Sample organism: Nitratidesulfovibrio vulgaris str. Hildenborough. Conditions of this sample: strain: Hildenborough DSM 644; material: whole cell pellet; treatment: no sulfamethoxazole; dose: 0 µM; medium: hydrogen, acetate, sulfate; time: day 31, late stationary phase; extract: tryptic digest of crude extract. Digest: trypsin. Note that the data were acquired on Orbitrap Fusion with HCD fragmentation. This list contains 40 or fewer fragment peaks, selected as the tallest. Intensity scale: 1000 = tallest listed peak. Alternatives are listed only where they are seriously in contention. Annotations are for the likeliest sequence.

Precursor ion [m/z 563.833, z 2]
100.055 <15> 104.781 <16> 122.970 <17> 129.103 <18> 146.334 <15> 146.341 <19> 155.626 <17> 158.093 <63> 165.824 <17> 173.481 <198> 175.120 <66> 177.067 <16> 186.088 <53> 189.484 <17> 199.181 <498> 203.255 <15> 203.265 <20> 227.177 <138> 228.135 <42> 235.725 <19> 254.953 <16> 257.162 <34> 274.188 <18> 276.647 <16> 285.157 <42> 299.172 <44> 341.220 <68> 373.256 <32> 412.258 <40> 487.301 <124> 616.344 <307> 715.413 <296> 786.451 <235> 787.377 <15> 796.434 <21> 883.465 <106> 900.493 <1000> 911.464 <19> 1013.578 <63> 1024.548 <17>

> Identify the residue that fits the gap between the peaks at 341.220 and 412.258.
The gap is 71.038, which matches alanine (A), residue mass 71.037.

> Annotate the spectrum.
| m/z | ion |
|---|---|
| 175.120 | y1 +R |
| 274.188 | y2 +V |
| 373.256 | y3 +V |
| 487.301 | y4 +N |
| 616.344 | y5 +E |
| 715.413 | y6 +V |
| 786.451 | y7 +A |
| 900.493 | y8 +N |
| 1013.578 | y9 +I |
| 227.177 | b2 +LI |
| 341.220 | b3 +N |
| 412.258 | b4 +A |
| 158.093 | y1-NH3 |
| 257.162 | y2-NH3 |
| 883.465 | y8-NH3 |
| 199.181 | a2 |
| 186.088 | int. NA |
| 228.135 | int. IN |
| 285.157 | int. NAV |
| 299.172 | int. INA |

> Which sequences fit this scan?
LINAVENVVR
Estimated confidence: 99%

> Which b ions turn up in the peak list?
b2, b3 and b4.

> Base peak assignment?
m/z 900.493 represents y8, namely the last 8 residues (NAVENVVR), charge 1+.

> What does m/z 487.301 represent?
The peak at m/z 487.301 is assigned to y4, which represents the last 4 residues (NVVR), charge 1+.

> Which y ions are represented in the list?
y1, y2, y3, y4, y5, y6, y7, y8 and y9.